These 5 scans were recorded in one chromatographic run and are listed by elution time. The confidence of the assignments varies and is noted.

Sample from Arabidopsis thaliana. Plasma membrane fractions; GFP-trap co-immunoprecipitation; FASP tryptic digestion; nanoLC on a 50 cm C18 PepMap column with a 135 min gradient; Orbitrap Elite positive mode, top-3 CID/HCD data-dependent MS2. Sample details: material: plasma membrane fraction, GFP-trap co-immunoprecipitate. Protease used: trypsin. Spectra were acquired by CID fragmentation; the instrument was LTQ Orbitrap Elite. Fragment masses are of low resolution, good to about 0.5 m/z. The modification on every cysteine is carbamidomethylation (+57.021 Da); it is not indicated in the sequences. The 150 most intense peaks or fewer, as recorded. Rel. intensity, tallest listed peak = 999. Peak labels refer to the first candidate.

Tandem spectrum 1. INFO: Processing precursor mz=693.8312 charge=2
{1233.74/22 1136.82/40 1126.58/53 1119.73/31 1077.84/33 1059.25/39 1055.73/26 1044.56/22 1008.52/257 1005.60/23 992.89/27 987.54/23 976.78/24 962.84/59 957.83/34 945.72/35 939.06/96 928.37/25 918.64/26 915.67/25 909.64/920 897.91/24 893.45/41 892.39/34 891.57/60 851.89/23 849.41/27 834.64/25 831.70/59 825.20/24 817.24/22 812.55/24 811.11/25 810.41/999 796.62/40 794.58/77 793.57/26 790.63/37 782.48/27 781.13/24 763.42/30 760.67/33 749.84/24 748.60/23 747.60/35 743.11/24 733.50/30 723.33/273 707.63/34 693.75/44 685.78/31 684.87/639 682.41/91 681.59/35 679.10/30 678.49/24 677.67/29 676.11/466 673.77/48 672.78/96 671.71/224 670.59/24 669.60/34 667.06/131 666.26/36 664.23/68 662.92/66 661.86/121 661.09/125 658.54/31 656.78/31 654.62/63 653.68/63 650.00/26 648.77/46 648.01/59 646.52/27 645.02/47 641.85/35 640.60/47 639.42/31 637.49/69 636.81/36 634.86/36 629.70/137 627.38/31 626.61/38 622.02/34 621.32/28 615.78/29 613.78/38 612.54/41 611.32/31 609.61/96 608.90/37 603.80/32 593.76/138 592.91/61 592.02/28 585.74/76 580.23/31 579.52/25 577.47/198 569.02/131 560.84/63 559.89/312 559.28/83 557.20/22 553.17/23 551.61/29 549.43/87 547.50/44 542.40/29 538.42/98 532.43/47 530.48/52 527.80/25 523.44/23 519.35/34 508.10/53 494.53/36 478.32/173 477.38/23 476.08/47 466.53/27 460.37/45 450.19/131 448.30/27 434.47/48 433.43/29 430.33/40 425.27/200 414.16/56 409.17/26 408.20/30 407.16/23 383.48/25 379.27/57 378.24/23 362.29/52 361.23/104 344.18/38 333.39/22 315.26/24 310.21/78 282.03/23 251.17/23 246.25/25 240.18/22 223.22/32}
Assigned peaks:
| m/z | ion |
|---|---|
| 310.21 | y2 +M[Dioxidation]K |
| 425.27 | y3 +D |
| 538.42 | y4 +L |
| 609.61 | y5 +A |
| 723.33 | y6 +N |
| 810.41 | y7 +S |
| 909.64 | y8 +V |
| 1008.52 | y9 +V |
| 569.02 | y10++ +Q |
| 251.17 | b2 +YS |
| 379.27 | b3 +Q |
| 478.32 | b4 +V |
| 577.47 | b5 +V |
| 849.41 | b8 +SNA |
| 559.89 | y10-H2O++ |
| 361.23 | b3-H2O |
| 460.37 | b4-H2O |
| 559.28 | b5-H2O |
| 223.22 | a2 |
| 450.19 | a4 |
| 549.43 | a5 |
| 684.87 | prec-H2O++ |
Potential peptides:
1. YSQVVSNALDM[Dioxidation]K (90%)

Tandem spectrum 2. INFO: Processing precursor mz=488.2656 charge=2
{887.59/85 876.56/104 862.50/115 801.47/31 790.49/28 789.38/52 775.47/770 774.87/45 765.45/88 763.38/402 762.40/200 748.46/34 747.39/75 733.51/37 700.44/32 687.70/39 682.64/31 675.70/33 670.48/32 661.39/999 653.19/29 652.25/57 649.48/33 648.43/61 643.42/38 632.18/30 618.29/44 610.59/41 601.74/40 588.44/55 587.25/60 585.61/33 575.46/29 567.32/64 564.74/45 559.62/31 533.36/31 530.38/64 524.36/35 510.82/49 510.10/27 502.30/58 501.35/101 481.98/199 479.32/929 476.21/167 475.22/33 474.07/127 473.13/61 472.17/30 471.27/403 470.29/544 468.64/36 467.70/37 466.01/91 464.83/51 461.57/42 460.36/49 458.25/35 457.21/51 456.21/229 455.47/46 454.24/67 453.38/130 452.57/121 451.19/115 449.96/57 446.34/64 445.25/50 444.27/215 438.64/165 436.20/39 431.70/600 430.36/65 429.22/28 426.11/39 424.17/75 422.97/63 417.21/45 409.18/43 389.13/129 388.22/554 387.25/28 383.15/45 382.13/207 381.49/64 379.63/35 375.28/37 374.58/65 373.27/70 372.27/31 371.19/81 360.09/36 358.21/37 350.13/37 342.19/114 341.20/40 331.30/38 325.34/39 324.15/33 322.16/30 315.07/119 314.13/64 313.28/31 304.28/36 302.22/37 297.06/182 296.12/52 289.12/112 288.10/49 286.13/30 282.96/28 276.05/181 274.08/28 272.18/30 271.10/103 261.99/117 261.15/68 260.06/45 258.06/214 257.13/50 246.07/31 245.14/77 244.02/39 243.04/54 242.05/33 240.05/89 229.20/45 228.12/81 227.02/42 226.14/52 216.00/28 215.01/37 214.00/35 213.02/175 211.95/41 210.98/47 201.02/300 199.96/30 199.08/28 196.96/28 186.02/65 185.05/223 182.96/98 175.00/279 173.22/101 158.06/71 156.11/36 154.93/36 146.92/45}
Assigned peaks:
| m/z | ion |
|---|---|
| 175.00 | y1 +R |
| 289.12 | y2 +N |
| 388.22 | y3 +V |
| 501.35 | y4 +L |
| 763.38 | y6 +N[Deamidated]M[Oxidation] |
| 382.13 | y6++ |
| 862.50 | y7 +V |
| 431.70 | y7++ |
| 213.02 | b2 +LV |
| 271.10 | y2-H2O |
| 371.19 | y3-NH3 |
| 185.05 | a2 |
| 479.32 | prec-H2O++ |
| 389.13 | y3 isotope |
Potential peptides:
1. LVN[Deamidated]M[Oxidation]LVNR (60%)
2. LVNM[Oxidation]LVN[Deamidated]R (20%)
3. VTNPLFER (5%)

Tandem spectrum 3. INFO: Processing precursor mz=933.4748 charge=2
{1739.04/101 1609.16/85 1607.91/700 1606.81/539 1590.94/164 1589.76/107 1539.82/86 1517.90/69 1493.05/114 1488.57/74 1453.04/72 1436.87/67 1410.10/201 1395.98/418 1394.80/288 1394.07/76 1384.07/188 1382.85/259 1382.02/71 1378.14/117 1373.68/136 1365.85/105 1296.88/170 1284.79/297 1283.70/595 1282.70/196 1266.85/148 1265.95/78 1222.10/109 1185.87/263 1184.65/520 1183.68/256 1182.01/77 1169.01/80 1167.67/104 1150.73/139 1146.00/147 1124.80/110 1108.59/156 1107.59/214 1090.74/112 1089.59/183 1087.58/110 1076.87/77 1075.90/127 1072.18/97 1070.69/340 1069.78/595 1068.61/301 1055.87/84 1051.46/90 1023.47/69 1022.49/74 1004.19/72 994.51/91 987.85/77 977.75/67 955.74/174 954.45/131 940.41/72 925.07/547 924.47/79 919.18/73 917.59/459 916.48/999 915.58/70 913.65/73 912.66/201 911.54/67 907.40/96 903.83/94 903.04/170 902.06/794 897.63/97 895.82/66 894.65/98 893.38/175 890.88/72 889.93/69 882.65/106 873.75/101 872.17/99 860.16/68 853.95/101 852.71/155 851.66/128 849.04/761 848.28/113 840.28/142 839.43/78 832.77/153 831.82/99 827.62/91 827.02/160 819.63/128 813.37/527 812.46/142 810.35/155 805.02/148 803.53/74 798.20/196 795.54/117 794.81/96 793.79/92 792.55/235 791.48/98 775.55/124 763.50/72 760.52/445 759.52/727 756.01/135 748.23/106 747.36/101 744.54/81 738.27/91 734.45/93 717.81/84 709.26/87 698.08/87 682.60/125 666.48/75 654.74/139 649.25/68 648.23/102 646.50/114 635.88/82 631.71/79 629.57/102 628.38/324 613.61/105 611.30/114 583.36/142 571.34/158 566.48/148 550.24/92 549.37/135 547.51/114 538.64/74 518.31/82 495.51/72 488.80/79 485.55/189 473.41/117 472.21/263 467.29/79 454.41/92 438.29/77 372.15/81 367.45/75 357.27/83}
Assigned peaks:
| m/z | ion |
|---|---|
| 472.21 | y4 |
| 628.38 | y5 +R |
| 791.48 | y6 +Y |
| 954.45 | y7 +Y |
| 1069.78 | y8 +N[Deamidated] |
| 1184.65 | y9 +D |
| 1283.70 | y10 +V |
| 1382.85 | y11 +V |
| 756.01 | y12++ +Q |
| 813.37 | y13++ +N |
| 583.36 | b6 |
| 682.60 | b7 +V |
| 912.66 | b9 +DN[Deamidated] |
| 1394.80 | b12 +YYR |
| 1606.81 | b14 +PD |
| 357.27 | y3-H2O |
| 467.29 | b5-NH3 |
| 566.48 | b6-NH3 |
| 1589.76 | b14-NH3 |
| 924.47 | prec-H2O++ |
| 629.57 | y5 isotope |
| 913.65 | b9 isotope |
| 1070.69 | y8 isotope |
| 1284.79 | y10 isotope |
Potential peptides:
1. AVANQVVDN[Deamidated]YYRPDLK (90%)

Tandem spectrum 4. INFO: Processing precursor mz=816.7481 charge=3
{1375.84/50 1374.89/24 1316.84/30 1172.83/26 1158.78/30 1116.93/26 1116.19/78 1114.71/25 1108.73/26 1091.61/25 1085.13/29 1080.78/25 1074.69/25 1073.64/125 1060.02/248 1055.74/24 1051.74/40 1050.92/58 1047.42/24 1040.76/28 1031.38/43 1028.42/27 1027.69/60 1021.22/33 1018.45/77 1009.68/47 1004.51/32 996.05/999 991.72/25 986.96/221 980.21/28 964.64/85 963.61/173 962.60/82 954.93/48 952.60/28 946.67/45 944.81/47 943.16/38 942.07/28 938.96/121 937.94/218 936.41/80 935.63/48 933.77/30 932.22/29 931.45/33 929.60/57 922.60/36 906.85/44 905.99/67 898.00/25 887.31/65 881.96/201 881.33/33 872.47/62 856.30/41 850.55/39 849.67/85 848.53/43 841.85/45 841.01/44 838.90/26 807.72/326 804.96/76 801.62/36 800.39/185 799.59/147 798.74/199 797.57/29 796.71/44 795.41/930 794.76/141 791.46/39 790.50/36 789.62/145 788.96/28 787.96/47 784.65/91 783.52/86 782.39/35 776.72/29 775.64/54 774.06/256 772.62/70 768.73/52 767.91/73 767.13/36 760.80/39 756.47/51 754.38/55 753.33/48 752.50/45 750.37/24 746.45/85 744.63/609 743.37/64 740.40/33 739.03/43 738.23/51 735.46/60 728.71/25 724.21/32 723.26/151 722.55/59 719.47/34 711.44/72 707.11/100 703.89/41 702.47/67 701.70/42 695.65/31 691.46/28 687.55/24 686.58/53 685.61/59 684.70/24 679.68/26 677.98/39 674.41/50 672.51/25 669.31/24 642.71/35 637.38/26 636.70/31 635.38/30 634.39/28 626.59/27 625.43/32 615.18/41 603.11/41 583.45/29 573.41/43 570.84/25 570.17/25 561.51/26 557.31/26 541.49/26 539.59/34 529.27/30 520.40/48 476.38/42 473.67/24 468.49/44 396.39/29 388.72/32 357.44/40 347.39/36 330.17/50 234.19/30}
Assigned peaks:
| m/z | ion |
|---|---|
| 561.51 | y5 |
| 789.62 | y7 +DI |
| 936.41 | y8 +M[Oxidation] |
| 1073.64 | y9 +H |
| 800.39 | y14++ |
| 937.94 | y16++ +LY |
| 1060.02 | y18++ +KD |
| 707.11 | y18+++ |
| 744.63 | y19+++ +L |
| 573.41 | b5 |
| 849.67 | b7 +LY |
| 962.60 | b8 +I |
| 1374.89 | b12 |
| 790.50 | y7 isotope |
| 850.55 | b7 isotope |
| 1074.69 | y9 isotope |
Potential peptides:
1. SELKDLYINQAVHM[Oxidation]DISGNRK via the M+1 peak (65%)
2. SELKDLYIN[Deamidated]QAVHM[Oxidation]DISGNRK (25%)
3. SELKDLYINQ[Deamidated]AVHM[Oxidation]DISGNRK (10%)

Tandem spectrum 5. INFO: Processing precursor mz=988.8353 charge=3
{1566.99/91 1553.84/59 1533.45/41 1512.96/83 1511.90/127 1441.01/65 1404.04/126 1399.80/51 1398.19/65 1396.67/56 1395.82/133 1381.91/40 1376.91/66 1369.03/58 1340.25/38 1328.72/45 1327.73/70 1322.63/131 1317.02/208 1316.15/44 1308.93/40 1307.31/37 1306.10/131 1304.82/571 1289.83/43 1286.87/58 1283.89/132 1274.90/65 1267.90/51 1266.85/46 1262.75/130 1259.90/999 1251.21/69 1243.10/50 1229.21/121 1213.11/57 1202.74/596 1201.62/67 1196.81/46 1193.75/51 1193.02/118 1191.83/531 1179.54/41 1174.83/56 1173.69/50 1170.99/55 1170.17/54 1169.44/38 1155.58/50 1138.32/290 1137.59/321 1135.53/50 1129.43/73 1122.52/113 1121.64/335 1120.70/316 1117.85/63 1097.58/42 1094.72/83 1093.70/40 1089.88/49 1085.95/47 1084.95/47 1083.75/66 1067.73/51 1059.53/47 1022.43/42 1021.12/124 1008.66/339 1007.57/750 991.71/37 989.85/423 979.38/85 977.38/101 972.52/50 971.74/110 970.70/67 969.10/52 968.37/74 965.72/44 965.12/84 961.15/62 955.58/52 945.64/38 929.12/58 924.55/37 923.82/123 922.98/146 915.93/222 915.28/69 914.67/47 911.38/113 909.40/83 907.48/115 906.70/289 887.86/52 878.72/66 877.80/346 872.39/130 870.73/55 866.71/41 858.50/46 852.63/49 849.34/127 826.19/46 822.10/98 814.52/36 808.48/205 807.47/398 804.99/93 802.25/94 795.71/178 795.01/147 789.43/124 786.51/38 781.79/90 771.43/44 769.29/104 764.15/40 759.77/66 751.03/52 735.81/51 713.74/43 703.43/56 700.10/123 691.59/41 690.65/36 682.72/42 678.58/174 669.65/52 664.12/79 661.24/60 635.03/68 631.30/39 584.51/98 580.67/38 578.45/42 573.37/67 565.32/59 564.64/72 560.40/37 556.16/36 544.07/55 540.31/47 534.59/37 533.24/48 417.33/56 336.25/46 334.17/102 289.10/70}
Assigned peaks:
| m/z | ion |
|---|---|
| 417.33 | y3 +LER |
| 678.58 | y5 +NF |
| 807.47 | y6 +E |
| 1007.57 | y8 +TV |
| 1120.70 | y9 +L |
| 1191.83 | y10 +A |
| 1304.82 | y11 +L |
| 1404.04 | y12 +V |
| 1566.99 | y13 +Y |
| 909.40 | y15++ +LD[Cation:Na] |
| 1137.59 | y19++ |
| 1259.90 | y21++ +DE |
| 915.93 | y23+++ +LL |
| 334.17 | b3 +YGL |
| 700.10 | b12++ |
| 781.79 | b13++ +Y |
| 922.98 | b16++ +VLA |
| 1395.82 | b24++ |
| 789.43 | y6-H2O |
| 822.10 | b14-H2O++ |
| 906.70 | y7 or b8 |
| 1021.12 | b18-H2O++ or y17-H2O++ |
| 808.48 | y6 isotope |
| 1008.66 | y8 isotope |
| 1193.02 | y10 isotope |
Potential peptides:
1. YGLLDESQNKLDYVLALTVENFLER and a sodium ion in place of a proton (+21.982 Da), position not fixed by the fragments (90%)